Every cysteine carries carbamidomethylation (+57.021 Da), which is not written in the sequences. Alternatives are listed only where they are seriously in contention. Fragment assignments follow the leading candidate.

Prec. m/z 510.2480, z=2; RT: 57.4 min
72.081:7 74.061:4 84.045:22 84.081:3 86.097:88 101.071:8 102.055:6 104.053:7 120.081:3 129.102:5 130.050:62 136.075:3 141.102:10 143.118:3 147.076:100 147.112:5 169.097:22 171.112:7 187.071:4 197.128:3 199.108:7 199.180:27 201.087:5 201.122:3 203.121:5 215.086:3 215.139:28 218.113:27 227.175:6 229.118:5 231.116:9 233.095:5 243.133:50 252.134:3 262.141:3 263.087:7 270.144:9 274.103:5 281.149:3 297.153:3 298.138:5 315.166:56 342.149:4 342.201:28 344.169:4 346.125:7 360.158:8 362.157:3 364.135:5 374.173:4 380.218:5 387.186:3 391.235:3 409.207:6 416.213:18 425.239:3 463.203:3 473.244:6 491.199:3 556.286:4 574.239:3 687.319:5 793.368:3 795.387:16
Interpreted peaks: [(147.076, "y1"), (86.097, "immonium L/I"), (130.050, "y1-NH3"), (315.166, "y3"), (243.133, "b2"), (215.139, "a2"), (342.201, "b3"), (218.113, "y2"), (84.045, "immonium E-H2O"), (169.097, "PA internal"), (416.213, "y4"), (141.102, "PA-CO internal"), (270.144, "TPA internal"), (231.116, "VM internal"), (360.158, "EVM internal"), (101.071, "immonium Q"), (104.053, "immonium M"), (72.081, "immonium V"), (171.112, "TP-CO internal"), (199.108, "TP internal"), (346.125, "MMT-H2O internal"), (263.087, "MM internal"), (102.055, "immonium E"), (473.244, "b4"), (364.135, "MMT internal"), (233.095, "MT internal"), (229.118, "EV internal"), (201.087, "y2-NH3"), (687.319, "b6-H2O"), (298.138, "y3-NH3"), (203.121, "VM-CO internal"), (342.149, "EVM-H2O internal"), (74.061, "immonium T"), (252.134, "TPA-H2O internal"), (297.153, "y3-H2O"), (362.157, "VMM internal"), (201.122, "EV-CO internal"), (463.203, "VMMT internal"), (215.086, "MT-H2O internal"), (491.199, "EVMM internal")]
First choice: IEVMMTPAQ, 0.99
Modifications: none; Elemental formula: C43H74N10O14S2; Calculated mass: 1018.4827 Da; Bonds covered: 7 of 8; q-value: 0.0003; Organism: Segatella baroniae; Measured neutral mass: 1018.481 Da; Residues the ladder does not order: I1-E2

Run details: Organism of origin: Segatella baroniae B14. Recorded for this sample: strain: B14; material: cells; medium: M2-B. The digesting enzyme was trypsin. Spectra from Q Exactive HF, fragmentation method HCD.